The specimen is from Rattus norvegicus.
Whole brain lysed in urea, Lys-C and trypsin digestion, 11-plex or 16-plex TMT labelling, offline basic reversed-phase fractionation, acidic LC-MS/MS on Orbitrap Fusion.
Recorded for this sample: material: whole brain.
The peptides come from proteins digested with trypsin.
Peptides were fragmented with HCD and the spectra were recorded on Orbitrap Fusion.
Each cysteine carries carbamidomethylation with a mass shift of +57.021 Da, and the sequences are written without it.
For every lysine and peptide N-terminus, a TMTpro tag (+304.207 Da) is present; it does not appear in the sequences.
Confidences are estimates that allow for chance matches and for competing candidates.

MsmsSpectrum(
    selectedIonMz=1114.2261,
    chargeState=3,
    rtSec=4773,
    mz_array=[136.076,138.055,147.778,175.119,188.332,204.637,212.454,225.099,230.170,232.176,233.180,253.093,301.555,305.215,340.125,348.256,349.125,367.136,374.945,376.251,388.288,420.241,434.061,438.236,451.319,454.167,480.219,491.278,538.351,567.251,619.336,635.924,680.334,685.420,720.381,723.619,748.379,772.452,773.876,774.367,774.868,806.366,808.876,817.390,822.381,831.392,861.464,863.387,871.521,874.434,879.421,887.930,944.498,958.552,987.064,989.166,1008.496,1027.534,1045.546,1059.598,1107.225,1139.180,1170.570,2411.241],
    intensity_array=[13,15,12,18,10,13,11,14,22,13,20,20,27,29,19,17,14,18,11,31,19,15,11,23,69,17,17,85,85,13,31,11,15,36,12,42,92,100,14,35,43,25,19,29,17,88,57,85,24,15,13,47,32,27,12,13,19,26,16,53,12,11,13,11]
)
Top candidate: ADQELM(ox)TYSHDNIICGITSVSFSK (very high)
Mods: oxidation on M6; Chemical formula: C132[13C]14H232N32[15N]4O48S2; Explained intensity: 58%; Bond coverage: 15 of 23; Order not fixed by the main ion series: T7-D11, I13-I17
Fragment ions: 136.076 = imm(Y), 225.099 = SH internal, 253.093 = HD internal, 305.215 = whole tag, 340.125 = SHD internal, 348.256 = a1, 367.136 = HDN internal, 376.251 = b1, 451.319 = y1, 454.167 = SHDN internal, 480.219 = HDNI internal, 491.278 = b2, 538.351 = y2, 619.336 = b3, 685.420 = y3, 720.381 = a4, 748.379 = b4, 772.452 = y4, 806.366 = b11++, 861.464 = b5, 863.387 = b12++, 871.521 = y5, 944.498 = b6-CH4SO, 958.552 = y6, 1008.496 = b6, 1045.546 = b7-CH4SO, 1059.598 = y7